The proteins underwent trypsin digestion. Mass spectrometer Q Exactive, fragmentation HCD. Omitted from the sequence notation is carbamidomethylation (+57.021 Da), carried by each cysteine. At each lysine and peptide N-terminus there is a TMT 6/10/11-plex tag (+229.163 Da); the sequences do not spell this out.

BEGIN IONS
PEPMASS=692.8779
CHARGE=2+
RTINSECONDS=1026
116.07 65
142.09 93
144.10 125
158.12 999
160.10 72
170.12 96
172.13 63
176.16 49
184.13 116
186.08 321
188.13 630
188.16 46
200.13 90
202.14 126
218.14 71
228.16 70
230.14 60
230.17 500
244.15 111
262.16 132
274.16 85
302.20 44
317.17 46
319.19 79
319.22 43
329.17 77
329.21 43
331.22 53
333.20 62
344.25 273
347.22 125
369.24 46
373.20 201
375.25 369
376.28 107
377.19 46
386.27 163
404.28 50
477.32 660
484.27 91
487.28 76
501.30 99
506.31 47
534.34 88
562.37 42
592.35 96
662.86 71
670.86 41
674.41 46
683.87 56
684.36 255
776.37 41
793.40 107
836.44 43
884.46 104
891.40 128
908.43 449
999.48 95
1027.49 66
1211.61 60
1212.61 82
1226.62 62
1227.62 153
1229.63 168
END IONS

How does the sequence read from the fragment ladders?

For the precursor at m/z 692.8779 in charge state 2+, the neutral mass is 1383.741 Da.

The y ladder begins at 19.018 (water plus a proton) and is read from the C-terminus:
y1 376.28: +357.26 = K(+229.16)
y2 477.32: +101.04 = T
y3 592.35: +115.03 = D
y5 884.46: +292.11 = a gap that may be E + Y (this step gives no order)
y6 999.48: +115.02 = D
From the last y ion to the intact peptide (MH+): 385.27 = R with the terminal +229.16

The b ladder begins at 1.007 (a proton) and is read from the N-terminus:
b1 386.27: +385.26 = R with the terminal +229.16
b2 501.30: +115.03 = D
b4 793.40: +292.10 = a gap that may be E + Y (this step gives no order)
b5 908.43: +115.03 = D
Gap between the last b ion and the whole peptide (MH+, less water): 458.31 = a gap that may be K(+229.16) + T (this step gives no order)

The steps fix RD{292.10}DTK, where a mass stands for residues that they leave open.

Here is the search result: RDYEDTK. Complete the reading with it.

YE accounts for the 292.10 gap (calc. 292.106).
The whole peptide comes to 1383.740 Da, against 1383.741 measured.

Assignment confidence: 98%
Assignments: y1 at 376.28 | y2 at 477.32 | y3 at 592.35 | y5 at 884.46 | y6 at 999.48 | b1 at 386.27 | b2 at 501.30 | b4 at 793.40 | b5 at 908.43 | b2-NH3 at 484.27 | b4-NH3 at 776.37 | b5-NH3 at 891.40 | prec-H2O(2+) at 683.87 | prec-NH3(2+) at 684.36 | cleaved tag at 230.17